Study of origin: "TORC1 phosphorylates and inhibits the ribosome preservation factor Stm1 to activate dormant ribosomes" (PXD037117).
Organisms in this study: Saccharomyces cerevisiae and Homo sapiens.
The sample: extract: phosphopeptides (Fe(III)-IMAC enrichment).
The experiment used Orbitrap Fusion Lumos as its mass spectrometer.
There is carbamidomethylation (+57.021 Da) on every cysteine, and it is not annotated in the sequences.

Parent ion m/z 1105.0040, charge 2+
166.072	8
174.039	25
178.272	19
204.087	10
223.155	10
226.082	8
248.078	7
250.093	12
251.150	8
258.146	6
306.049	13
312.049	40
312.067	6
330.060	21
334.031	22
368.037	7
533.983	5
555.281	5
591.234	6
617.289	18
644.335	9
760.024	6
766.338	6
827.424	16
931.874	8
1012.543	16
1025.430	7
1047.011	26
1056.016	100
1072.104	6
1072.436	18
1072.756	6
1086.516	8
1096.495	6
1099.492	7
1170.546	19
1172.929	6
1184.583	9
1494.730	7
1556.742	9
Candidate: no peptide assigned
Measured neutral mass: 2207.993 Da